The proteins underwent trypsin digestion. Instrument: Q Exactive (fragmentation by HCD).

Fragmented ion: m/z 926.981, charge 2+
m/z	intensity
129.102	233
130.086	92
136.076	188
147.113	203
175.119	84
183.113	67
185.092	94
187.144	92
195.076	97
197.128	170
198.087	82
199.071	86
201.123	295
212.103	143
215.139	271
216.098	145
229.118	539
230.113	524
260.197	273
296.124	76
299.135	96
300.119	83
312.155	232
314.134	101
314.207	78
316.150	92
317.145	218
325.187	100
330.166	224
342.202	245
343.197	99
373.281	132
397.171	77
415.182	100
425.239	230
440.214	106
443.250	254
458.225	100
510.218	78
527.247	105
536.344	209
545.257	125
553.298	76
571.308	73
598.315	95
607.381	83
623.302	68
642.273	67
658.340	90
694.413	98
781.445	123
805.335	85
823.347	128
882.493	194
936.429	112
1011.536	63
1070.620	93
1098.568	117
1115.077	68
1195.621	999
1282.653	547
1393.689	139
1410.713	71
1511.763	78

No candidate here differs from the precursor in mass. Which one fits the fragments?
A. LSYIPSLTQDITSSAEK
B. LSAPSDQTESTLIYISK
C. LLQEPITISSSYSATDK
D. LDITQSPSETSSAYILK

D, sequence LDITQSPSETSSAYILK.

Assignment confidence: confident
Peaks accounted for: 147.113 y1, 260.197 y2, 373.281 y3, 536.344 y4, 607.381 y5, 694.413 y6, 781.445 y7, 882.493 y8, 1011.536 y9, 1098.568 y10, 1195.621 y11, 598.315 y11^2, 1282.653 y12, 1410.713 y13, 1511.763 y14, 229.118 b2, 342.202 b3, 443.250 b4, 571.308 b5, 658.340 b6, 129.102 y1-H2O, 130.086 y1-NH3, 1393.689 y13-NH3, 425.239 b4-H2O, 553.298 b5-H2O, 201.123 a2, 314.207 a3, 185.092 int SP, 187.144 int IT-CO, 197.128 int IT-H2O, 198.087 int QS-H2O, 212.103 int TQ-H2O, 215.139 int IT, 216.098 int QS, 230.113 int TQ, 296.124 int PSE-H2O, 299.135 int TQS-H2O, 312.155 int DIT-H2O, 314.134 int PSE, 317.145 int TQS, 325.187 int ITQ-H2O, 330.166 int DIT, 343.197 int ITQ, 415.182 int PSET, 458.225 int DITQ, 136.076 imm. Y